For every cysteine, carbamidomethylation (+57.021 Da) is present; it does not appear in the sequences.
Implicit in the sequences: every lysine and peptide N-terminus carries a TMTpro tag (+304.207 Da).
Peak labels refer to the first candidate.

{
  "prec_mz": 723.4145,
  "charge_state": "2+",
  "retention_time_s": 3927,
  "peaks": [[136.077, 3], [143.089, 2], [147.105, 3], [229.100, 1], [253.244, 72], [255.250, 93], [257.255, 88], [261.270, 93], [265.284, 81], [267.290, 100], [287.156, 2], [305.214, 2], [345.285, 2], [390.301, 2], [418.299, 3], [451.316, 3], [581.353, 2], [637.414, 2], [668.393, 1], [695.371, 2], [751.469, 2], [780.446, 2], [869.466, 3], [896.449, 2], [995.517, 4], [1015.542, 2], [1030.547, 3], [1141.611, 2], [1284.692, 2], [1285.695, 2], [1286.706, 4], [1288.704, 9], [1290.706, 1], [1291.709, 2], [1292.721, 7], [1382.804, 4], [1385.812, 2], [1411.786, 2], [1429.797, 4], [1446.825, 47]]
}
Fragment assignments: 995.517: b7 | 451.316: y1 | 896.449: b6 | 305.214: intact tag | 695.371: b4 | 637.414: y3 | 751.469: y4
Sequence: ASMTNSVK (probable)
Formula: C49[13C]14H110N12[15N]4O19S | Error: -4.2 ppm | Explained intensity: 3% | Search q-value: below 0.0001

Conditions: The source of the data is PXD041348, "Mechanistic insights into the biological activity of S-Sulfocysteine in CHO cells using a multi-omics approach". Organism(s): Cricetulus griseus. Recorded for this sample: run type: fraction series; strain: CHO-K1 GS; material: cells; extract: tryptic peptides, high pH reversed-phase fraction; fraction: fraction 3. Peptides were generated by digestion with trypsin. Acquisition was done on timsTOF Pro.